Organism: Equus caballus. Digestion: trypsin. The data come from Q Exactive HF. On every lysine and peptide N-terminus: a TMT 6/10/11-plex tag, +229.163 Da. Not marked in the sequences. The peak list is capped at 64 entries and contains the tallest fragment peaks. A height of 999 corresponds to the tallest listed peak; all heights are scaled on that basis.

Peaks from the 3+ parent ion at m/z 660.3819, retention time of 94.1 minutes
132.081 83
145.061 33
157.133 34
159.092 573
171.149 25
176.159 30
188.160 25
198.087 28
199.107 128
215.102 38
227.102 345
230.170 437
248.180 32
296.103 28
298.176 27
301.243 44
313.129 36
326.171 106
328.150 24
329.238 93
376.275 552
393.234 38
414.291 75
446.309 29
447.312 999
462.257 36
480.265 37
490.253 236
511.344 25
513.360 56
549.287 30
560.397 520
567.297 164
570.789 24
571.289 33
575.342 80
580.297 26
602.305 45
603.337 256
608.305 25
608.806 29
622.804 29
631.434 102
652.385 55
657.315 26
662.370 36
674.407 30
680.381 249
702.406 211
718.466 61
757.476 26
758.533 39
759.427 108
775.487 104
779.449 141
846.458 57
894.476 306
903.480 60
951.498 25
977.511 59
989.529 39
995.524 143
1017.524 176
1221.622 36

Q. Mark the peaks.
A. 376.275 (y1), 447.312 (y2), 560.397 (y3), 758.533 (y5), 393.234 (b1), 480.265 (b2), 567.297 (b3), 680.381 (b4), 779.449 (b5), 894.476 (b6), 995.524 (b7), 1221.622 (b9), 462.257 (b2-H2O), 549.287 (b3-H2O), 662.370 (b4-H2O), 977.511 (b7-H2O), 652.385 (a4), 199.107 (internal-TP), 215.102 (internal-VD), 227.102 (internal-PE), 326.171 (internal-PEV), 328.150 (internal-TPE), 230.170 (intact tag)

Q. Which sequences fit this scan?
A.
1. YSSIVDTPEVVLAK (prob. 0.99)

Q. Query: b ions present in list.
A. b1, b2, b3, b4, b5, b6, b7 and b9.